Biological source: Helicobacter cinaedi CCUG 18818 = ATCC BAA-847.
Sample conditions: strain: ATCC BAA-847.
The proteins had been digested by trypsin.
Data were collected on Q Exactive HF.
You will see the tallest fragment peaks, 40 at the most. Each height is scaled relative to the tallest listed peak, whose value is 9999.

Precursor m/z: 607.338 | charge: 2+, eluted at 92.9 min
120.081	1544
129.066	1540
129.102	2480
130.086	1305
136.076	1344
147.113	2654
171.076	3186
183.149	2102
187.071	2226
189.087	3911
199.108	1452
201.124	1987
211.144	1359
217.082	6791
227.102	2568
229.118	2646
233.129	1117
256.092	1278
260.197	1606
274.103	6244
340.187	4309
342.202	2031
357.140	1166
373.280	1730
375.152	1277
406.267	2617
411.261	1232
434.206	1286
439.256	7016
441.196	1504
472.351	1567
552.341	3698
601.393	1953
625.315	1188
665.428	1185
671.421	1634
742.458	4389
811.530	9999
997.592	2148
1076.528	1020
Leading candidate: TN(deam)GEPIEVILK, probability 0.98
Mods: deamidation on N2
Chemical formula: C54H92N12O19
Calculated mass: 1212.6602 Da
Bonds covered: 8 of 10
Protein match: Enolase (eno, A0AAI8MKV9)
Position in protein: 214-224
Residues the ladder does not order: T1-N2, P5-I6
Peak identities:
y1-H2O+ 129.102
y1-NH3+ 130.086
y1+ 147.113
internal-PI-CO 183.149
internal-GE 187.071
a2+ 189.087
internal-EP-CO 199.108
internal-EV-CO 201.124
internal-PI 211.144
b2+ 217.082
internal-EP 227.102
internal-EV 229.118
b3-H2O+ 256.092
y2+ 260.197
b3+ 274.103
internal-EPI 340.187
internal-IEV 342.202
y3+ 373.280
y7++ 406.267
internal-PIEV 439.256
y4+ 472.351
internal-PIEVI 552.341
y5+ 601.393
y7+ 811.530
y9+ 997.592